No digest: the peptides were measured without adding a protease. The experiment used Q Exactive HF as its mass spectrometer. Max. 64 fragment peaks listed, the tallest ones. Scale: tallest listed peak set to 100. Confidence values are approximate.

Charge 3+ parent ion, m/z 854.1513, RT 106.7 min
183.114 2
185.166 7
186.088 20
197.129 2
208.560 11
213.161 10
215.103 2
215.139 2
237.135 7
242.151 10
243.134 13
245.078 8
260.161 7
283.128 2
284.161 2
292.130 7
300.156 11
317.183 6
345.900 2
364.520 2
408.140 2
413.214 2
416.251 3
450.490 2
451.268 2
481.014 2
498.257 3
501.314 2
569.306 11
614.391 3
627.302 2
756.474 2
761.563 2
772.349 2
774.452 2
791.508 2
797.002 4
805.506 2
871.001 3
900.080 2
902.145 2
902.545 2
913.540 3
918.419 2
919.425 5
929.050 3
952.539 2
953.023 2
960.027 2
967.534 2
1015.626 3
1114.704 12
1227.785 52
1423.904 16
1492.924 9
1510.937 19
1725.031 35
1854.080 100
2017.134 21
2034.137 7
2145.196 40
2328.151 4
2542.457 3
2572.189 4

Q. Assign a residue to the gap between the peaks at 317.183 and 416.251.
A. A difference of 99.068 is observed; it matches valine (V), residue mass 99.068.

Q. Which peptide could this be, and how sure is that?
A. VLLKEYRVILPVSVDEYQVGQL
Est. probability: 0.99
Runners-up: none

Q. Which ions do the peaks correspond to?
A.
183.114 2 unknown
185.166 7 a2
186.088 20 GQ internal
197.129 2 PV internal
208.560 11 unknown
213.161 10 b2
215.103 2 VD internal
215.139 2 unknown
237.135 7 unknown
242.151 10 y2-18
243.134 13 y2-17
245.078 8 DE internal
260.161 7 y2
283.128 2 unknown
284.161 2 PVS internal
292.130 7 YQ internal
300.156 11 y3-17
317.183 6 y3
345.900 2 unknown
364.520 2 unknown
408.140 2 DEY internal
413.214 2 QVGQ internal
416.251 3 y4
450.490 2 unknown
451.268 2 unknown
481.014 2 unknown
498.257 3 PVSVD internal
501.314 2 b8(2+)
569.306 11 unknown
614.391 3 b10(2+)
627.302 2 PVSVDE internal
756.474 2 unknown
761.563 2 unknown
772.349 2 unknown
774.452 2 unknown
791.508 2 unknown
797.002 4 unknown
805.506 2 b14(2+)
871.001 3 unknown
900.080 2 unknown
902.145 2 unknown
902.545 2 b7
913.540 3 unknown
918.419 2 unknown
919.425 5 unknown
929.050 3 unknown
952.539 2 unknown
953.023 2 unknown
960.027 2 unknown
967.534 2 unknown
1015.626 3 unknown
1114.704 12 b9
1227.785 52 b10
1423.904 16 b12
1492.924 9 b13-18
1510.937 19 b13
1725.031 35 b15
1854.080 100 b16
2017.134 21 b17
2034.137 7 unknown
2145.196 40 b18
2328.151 4 unknown
2542.457 3 unknown
2572.189 4 unknown

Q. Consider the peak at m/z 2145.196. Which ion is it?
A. The m/z 2145.196 peak is b18, meaning the first 18 residues (VLLKEYRVILPVSVDEYQ), charge 1+.